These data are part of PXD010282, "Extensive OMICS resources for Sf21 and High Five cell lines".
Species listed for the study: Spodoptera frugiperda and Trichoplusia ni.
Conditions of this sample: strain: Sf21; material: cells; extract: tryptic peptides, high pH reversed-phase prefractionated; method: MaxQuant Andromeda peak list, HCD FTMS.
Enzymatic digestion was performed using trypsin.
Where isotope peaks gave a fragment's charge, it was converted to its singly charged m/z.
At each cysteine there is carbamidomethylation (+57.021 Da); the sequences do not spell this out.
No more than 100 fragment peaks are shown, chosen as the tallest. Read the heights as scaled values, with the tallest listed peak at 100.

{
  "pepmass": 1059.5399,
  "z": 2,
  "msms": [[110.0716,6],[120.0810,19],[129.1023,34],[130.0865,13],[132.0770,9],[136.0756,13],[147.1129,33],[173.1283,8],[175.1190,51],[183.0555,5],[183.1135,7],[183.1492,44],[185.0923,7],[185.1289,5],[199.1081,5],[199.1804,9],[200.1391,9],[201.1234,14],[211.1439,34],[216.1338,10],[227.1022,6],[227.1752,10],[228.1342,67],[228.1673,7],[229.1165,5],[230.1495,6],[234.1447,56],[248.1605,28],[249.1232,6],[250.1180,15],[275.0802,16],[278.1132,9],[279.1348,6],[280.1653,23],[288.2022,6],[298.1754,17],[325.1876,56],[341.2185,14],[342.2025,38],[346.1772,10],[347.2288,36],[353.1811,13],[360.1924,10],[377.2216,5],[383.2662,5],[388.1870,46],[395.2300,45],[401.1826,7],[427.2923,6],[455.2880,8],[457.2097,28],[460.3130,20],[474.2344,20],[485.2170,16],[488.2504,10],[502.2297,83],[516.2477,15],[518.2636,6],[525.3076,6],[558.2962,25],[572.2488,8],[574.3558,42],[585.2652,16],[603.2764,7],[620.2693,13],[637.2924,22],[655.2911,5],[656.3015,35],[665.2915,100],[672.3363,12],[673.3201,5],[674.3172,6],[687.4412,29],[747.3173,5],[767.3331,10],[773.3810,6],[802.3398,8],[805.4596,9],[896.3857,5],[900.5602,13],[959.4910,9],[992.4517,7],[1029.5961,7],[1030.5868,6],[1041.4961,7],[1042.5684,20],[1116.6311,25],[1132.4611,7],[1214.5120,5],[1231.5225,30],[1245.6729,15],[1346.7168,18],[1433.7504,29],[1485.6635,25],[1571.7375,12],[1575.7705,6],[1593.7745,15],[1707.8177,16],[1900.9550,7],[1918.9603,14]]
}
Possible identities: {"LSPLNCSTESENVINLISK": "99%"}
PTMs: only the fixed ones; Formula: C89H152N24O33S; Precursor error: -1.0 ppm; Bonds covered: 16 of 18; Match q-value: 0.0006; Observed mass: 2117.065 Da; Order taken from the database: L1-S2, N12-V13
Fragment assignments:
325.19  internal PLN
234.14  y2
574.36  y5
347.23  y3
129.10  y1-H2O
147.11  y1
1433.75  y13
687.44  y6
1116.63  y10
280.17  b3-H2O
460.31  y4
1346.72  y12
298.18  b3
1707.82  y15
485.22  internal PLNC
1245.67  y11
1593.77  y14
201.12  b2
341.22  internal INL
130.09  y1-NH3
900.56  y8
216.13  y2-H2O
959.49  y17^2+
572.25  internal PLNCS
173.13  a2
183.11  b2-H2O
1029.60  y9
1030.59  y9 isotope
525.31  b5
1575.77  y14-H2O